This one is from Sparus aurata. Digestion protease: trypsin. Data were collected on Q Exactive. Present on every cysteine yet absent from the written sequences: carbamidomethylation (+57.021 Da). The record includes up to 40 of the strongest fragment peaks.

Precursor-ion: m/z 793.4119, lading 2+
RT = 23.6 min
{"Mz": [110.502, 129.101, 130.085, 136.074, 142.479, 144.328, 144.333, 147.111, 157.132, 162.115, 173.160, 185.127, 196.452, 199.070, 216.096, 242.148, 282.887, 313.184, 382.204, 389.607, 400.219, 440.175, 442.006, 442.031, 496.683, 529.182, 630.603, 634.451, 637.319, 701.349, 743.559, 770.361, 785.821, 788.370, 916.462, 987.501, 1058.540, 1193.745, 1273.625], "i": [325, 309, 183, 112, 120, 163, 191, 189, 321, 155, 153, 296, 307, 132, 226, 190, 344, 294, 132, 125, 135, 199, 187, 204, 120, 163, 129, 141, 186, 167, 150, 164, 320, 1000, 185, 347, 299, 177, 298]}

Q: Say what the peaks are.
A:
m/z 147.11: y1
m/z 788.37: y7
m/z 916.46: y8
m/z 987.50: y9
m/z 1058.54: y10
m/z 1273.63: y12
m/z 637.32: y12^2
m/z 701.35: y13^2
m/z 185.13: b2
m/z 313.18: b3
m/z 400.22: b4
m/z 129.10: y1-18
m/z 130.09: y1-17
m/z 770.36: y7-18
m/z 382.20: b4-18
m/z 157.13: a2
m/z 216.10: int QS
m/z 242.15: int LQ
m/z 529.18: int PDDSN

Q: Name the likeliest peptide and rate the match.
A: ALQSQAAKPDDSNLK, probability 0.99

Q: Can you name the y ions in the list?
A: y1, y7, y8, y9, y10, y12 and y13.

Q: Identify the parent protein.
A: Hook microtubule-tethering protein 1 (HOOK1, A0A671VY13), residues 535 to 549.

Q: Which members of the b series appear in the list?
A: b2, b3 and b4.